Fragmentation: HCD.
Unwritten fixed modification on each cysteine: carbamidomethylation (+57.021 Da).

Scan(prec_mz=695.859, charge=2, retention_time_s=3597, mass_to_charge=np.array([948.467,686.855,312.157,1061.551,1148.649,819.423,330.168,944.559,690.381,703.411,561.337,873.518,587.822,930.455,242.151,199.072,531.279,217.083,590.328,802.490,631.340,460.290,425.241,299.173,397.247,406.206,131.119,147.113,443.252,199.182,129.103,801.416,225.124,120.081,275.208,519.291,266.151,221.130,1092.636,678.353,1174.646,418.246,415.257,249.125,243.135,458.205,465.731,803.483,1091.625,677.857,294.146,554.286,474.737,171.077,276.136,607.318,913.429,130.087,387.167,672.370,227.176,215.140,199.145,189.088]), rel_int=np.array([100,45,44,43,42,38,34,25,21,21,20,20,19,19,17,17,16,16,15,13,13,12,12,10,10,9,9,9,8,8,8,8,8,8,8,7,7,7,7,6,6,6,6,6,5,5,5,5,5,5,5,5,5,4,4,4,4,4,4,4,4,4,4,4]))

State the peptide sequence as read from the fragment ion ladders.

The precursor's neutral mass is 1389.703 Da, given m/z 695.859 and charge 2+.

y series read C-terminus first; origin at water plus a proton (19.018):
y1 147.113: +128.095 = K
y2 275.208: +128.095 = K
y4 460.290: +185.082 = tentatively A + N, or G + Q, order unknown
y5 561.337: +101.047 = T
y6 690.381: +129.044 = E
y7 819.423: +129.042 = E
y8 948.467: +129.044 = E
y9 1061.551: +113.084 = L/I
y10 1174.646: +113.095 = L/I
Taking the last y ion from MH+ leaves 216.06 = tentatively D + T, or E + S, order unknown

With a proton (1.007) as the starting point, the b ladder from the N-terminus reads:
b2 217.083: +216.076 = tentatively D + T, or E + S, order unknown
b3 330.168: +113.085 = L/I
b4 443.252: +113.084 = L/I

Together the steps give (216.076 Da)LLEEET(185.082 Da)KK, with each open stretch written as its mass. Mass does not tell L from I, so L stands for either.

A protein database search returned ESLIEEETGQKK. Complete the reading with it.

216.076 = ES (calculated 216.075)
185.082 = GQ (calculated 185.080)
Whole peptide: calculated 1389.699 Da, measured 1389.703.

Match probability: 99%
Peaks accounted for: 948.47 -> y(8); 686.86 -> precursor-H2O²⁺; 312.16 -> b(3)-H2O; 1061.55 -> y(9); 819.42 -> y(7); 330.17 -> b(3); 690.38 -> y(6); 561.34 -> y(5); 587.82 -> y(10)²⁺; 930.46 -> y(8)-H2O; 199.07 -> b(2)-H2O; 531.28 -> y(9)²⁺; 217.08 -> b(2); 631.34 -> y(11)²⁺; 460.29 -> y(4); 425.24 -> b(4)-H2O; 147.11 -> y(1); 443.25 -> b(4); 199.18 -> LI-CO internal; 129.10 -> y(1)-H2O; 801.42 -> y(7)-H2O; 225.12 -> IE-H2O internal; 275.21 -> y(2); 1174.65 -> y(10); 415.26 -> a(4); 243.14 -> IE internal; 465.73 -> y(8)-H2O²⁺; 554.29 -> b(5)-H2O; 474.74 -> y(8)²⁺; 130.09 -> y(1)-NH3; 672.37 -> y(6)-H2O; 227.18 -> LI internal; 215.14 -> IE-CO internal; 189.09 -> a(2)